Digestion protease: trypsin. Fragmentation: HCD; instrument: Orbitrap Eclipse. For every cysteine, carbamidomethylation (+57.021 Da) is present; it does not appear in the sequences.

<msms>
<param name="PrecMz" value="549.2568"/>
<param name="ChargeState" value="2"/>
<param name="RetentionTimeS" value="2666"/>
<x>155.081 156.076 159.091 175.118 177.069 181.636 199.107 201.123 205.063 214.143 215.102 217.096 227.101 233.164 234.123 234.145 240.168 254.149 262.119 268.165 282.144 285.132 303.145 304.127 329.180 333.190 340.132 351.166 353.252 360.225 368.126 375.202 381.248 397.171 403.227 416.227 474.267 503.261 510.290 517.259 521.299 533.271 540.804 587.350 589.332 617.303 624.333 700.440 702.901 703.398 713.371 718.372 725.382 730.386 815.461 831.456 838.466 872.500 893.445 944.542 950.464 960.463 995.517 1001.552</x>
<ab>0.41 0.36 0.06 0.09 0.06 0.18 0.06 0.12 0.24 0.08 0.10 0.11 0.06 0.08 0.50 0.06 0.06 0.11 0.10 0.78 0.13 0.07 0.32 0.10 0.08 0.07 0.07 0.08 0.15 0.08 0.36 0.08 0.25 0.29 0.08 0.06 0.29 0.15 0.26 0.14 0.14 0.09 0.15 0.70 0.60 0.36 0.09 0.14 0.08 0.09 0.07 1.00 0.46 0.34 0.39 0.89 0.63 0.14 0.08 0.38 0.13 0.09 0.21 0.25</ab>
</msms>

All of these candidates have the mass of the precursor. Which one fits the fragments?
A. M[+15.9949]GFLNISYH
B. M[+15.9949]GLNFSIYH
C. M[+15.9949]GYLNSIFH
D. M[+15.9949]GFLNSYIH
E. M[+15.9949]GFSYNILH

Answer: C (M[+15.9949]GYLNSIFH). Match counts for b and y ions: 4 for A, 4 for B, 10 for C, 4 for D and 4 for E.

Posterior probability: 0.99
Peak annotations: y1 156.076 | y2 303.145 | y3 416.227 | y4 503.261 | y5 617.303 | y6 730.386 | y7 893.445 | y8 950.464 | b2 205.063 | b3 368.126 | y2-18 285.132 | b3-64 304.127 | a2 177.069 | a3 340.132 | precursor-64^2+ 517.259